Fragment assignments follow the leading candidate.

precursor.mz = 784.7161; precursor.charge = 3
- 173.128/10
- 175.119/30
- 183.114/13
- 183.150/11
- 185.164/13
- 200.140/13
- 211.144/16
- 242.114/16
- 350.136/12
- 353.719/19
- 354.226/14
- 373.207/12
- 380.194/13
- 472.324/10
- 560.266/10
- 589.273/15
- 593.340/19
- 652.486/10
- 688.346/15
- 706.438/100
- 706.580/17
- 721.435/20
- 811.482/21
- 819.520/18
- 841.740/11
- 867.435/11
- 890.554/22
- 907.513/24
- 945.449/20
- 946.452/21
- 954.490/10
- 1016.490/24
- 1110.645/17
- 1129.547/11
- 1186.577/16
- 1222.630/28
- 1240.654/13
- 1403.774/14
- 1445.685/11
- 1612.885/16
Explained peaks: 175.12 y1 | 593.34 y5 | 589.27 b5 | 688.35 b6 | 380.19 b7++ | 945.45 b9 | 1016.49 b10 | 1129.55 b11 | 1186.58 b12 | 350.14 int. EGY | 946.45 b9 isotope
Likeliest peptide: RMATEVAADALGEEWEGYVVR
Estimated confidence: good
Modifications: none | Elemental formula: C102H158N28O34S | Matched intensity: 28% | Bond coverage: 9 of 20 | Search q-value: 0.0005 | Protein match: 40S ribosomal protein S6 (Rps6, Q3TL53) | Location: 31-51 | Protein's organism: Mus musculus | Order not shown by the fragments: R1-E5, A8-D9, E13-E16, G17-V20

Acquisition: Material from Mus musculus was analysed. The digesting enzyme was trypsin. The instrument in this experiment was Orbitrap Exploris 480; ions were fragmented by HCD.